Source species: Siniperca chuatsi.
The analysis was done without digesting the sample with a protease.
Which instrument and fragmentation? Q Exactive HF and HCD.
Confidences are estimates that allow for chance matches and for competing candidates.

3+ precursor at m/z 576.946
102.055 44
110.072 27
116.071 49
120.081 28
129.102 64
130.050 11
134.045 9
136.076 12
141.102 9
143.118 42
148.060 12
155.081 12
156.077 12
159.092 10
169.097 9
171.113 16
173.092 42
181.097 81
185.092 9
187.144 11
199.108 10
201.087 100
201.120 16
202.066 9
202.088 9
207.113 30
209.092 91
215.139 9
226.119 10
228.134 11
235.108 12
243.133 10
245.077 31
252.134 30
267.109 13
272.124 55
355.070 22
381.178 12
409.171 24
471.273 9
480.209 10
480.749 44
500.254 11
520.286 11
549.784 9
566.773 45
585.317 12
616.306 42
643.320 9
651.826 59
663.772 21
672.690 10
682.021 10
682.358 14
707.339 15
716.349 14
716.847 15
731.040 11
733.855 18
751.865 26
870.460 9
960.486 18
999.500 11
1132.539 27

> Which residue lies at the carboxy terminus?
Aspartate (D)

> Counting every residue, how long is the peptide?
Residue count: 15.

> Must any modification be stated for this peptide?
No, there is none to report.

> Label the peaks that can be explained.
- 102.055: a1
- 134.045: y1
- 159.092: immonium W
- 199.108: a2
- 209.092: b2-H2O
- 228.134: AVG internal
- 245.077: y2-H2O
- 272.124: AEA internal
- 409.171: b4-H2O
- 480.209: b5-H2O
- 480.749: y7++
- 566.773: y9++
- 616.306: y10++
- 651.826: y11++
- 707.339: y12-H2O++
- 716.349: y12++
- 716.847: y12++ isotope
- 751.865: y13++
- 960.486: y7
- 1132.539: y9

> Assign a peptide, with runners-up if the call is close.
EPAEAVGDWRKNIED
Estimated probability: 0.99

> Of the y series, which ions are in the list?
y1, y7, y9, y10, y11, y12 and y13.